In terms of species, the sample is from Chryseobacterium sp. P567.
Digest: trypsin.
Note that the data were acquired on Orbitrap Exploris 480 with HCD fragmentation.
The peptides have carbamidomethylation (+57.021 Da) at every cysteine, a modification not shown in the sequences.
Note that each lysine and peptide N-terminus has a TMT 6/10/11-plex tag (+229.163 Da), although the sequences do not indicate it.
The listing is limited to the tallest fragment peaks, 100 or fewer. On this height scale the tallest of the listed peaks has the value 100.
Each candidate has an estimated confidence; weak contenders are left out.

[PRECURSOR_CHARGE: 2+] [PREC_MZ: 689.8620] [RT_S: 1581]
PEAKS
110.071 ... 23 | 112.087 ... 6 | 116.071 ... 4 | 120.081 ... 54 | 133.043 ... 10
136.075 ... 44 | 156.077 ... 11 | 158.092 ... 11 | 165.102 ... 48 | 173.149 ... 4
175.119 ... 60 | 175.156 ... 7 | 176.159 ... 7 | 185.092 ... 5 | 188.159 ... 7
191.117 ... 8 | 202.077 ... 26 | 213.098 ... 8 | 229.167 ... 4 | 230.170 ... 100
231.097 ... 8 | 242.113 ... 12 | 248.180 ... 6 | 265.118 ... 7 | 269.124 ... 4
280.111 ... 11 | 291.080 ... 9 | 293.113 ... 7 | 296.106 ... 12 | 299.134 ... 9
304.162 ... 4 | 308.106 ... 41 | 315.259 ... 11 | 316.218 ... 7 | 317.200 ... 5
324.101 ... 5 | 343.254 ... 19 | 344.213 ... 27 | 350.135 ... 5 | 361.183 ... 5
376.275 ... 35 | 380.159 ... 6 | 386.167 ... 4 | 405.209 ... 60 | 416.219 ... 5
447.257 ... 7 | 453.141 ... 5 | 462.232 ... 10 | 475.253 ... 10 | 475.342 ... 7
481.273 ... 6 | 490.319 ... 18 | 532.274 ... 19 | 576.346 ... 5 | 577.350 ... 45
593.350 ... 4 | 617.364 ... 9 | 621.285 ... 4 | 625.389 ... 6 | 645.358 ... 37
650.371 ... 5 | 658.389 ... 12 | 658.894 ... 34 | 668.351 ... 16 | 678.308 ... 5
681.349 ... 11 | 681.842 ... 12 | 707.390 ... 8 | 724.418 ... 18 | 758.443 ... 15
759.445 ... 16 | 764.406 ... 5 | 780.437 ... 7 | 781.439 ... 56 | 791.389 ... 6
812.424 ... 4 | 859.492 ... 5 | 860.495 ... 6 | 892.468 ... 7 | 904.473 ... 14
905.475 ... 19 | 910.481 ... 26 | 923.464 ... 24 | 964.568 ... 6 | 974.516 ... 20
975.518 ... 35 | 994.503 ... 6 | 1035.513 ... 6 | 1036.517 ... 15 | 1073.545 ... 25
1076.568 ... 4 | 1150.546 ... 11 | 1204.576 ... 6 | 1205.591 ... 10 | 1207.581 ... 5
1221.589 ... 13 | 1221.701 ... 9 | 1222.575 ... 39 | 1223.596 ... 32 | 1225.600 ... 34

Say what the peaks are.
175.119 y1; 304.162 y2; 405.209 y3; 621.285 y5; 904.473 y8; 1035.513 y9; 344.213 b1; 475.253 b2; 532.274 b3; 645.358 b4; 758.443 b5; 859.492 b6; 974.516 b7; 158.092 y1-NH3; 316.218 a1; 447.257 a2; 617.364 a4; 681.349 p-NH3 2+; 112.087 imm R-NH3; 230.170 tag ion; 860.495 b6 iso1

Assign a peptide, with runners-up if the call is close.
NMGLITDTER
Certainty: 99%

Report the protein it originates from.
DNA-directed RNA polymerase subunit beta' (rpoC, A0A1Z3W9B4, Chryseobacterium indologenes), residues 681 to 690; the same sequence is also encoded elsewhere (other genes: 1).

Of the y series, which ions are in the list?
y1, y2, y3, y5, y8 and y9.